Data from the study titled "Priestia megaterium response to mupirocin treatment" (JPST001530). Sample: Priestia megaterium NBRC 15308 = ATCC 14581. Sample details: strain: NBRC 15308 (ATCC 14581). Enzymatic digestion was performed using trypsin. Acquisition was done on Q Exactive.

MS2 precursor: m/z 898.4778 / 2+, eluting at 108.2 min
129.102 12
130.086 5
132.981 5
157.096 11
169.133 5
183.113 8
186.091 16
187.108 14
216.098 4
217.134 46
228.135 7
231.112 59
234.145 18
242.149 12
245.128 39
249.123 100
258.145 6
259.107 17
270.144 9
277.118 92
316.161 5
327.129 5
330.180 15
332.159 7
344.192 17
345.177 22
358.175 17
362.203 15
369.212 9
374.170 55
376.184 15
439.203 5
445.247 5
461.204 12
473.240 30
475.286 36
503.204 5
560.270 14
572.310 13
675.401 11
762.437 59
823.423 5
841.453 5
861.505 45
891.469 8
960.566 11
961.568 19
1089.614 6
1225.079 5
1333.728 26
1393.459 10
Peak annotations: 234.145 y2; 362.203 y3; 475.286 y4; 675.401 y6; 762.437 y7; 861.505 y8; 960.566 y9; 1089.614 y10; 1333.728 y12; 277.118 b2; 376.184 b3; 560.270 b5; 129.102 y1-H2O; 130.086 y1-NH3; 344.192 y3-H2O; 345.177 y3-NH3; 259.107 b2-H2O; 358.175 b3-H2O; 249.123 a2; 187.108 int. VS; 216.098 int. QS; 217.134 int. PF-CO; 242.149 int. IQ; 245.128 int. PF; 332.159 int. SPF; 374.170 int. PFE; 461.204 int. SPFE; 473.240 int. PFEV; 572.310 int. PFEVV
Sequence: EFVSPFEVVSSIIQSK (prob. 50%); else EFVSPFEVVSSILQSK (prob. 50%)
The I/L forms fit the peaks equally well.
Neutral mass: 1794.941 Da